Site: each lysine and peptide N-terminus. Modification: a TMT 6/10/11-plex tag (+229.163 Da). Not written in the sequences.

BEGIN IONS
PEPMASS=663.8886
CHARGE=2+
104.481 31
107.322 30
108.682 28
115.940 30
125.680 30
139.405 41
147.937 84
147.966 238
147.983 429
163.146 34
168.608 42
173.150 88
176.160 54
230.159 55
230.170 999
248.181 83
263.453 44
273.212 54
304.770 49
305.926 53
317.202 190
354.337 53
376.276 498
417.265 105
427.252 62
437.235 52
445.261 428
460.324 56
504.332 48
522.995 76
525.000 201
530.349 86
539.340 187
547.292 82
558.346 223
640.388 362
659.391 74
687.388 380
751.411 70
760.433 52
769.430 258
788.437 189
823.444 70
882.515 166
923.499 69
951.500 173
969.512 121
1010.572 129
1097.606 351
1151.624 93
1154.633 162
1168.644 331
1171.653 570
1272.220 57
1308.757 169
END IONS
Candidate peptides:
#1 SQLETYK: secure
PTMs: only the fixed ones
Chemical formula: C54[13C]8H101N11[15N]2O18
Mass error: +2.2 ppm
Intensity explained: 53%
Backbone bonds with an ion: 6 of 6
Measured neutral mass: 1325.763 Da
Order taken from the database: none
Annotated peaks: intact tag (230.170) | y1 (376.276) | b2 (445.261) | b4 (687.388) | y3 (640.388) | y4 (769.430) | b3 (558.346) | b1 (317.202) | b5 (788.437) | y2 (539.340) | b6 (951.500) | y5 (882.515) | y6 (1010.572) | a2 (417.265) | a3 (530.349) | a4 (659.391) | a6 (923.499) | b2-18 (427.252)

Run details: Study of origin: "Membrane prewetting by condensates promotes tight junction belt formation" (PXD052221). Sample organism: Canis lupus familiaris. Sample conditions: strain: MDCK-II. Digested with trypsin. Spectra from Orbitrap Fusion Lumos.